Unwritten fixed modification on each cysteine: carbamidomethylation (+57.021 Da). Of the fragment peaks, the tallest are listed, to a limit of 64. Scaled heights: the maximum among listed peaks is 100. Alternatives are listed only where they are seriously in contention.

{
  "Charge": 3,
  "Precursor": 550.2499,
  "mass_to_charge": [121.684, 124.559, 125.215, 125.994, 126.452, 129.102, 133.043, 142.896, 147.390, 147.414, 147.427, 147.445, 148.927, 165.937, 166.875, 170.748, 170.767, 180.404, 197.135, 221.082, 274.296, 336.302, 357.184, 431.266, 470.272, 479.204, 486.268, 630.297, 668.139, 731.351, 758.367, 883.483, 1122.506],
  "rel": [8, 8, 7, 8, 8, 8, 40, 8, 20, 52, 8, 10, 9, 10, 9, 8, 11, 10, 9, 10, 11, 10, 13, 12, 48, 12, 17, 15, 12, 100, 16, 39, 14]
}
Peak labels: y(6) (731.351); b(4) (470.272); immonium C(cam) (133.043); b(6) (758.367); b(5) (630.297); b(3) (357.184); y(1)-H2O (129.102)
Proposed peptide: RAELCQCPNCVNK
Match confidence: fairly confident, 90%
Modified residues: only the fixed ones
Molecular formula: C64H109N23O22S3
Mass error: -0.1 ppm
Backbone bonds with an ion: 5 of 12
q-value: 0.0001
Observed mass: 1647.728 Da
Order taken from the database: R1-E3, P8-K13

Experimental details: The study's record names Spodoptera frugiperda and Trichoplusia ni. Experimental condition: strain: High Five; material: cells; extract: tryptic peptides, high pH reversed-phase prefractionated; method: MaxQuant Andromeda peak list, HCD FTMS. The peptides result from digestion with trypsin. Peaks come from MaxQuant's processed lists, in which most multiply charged fragments are given as 1+.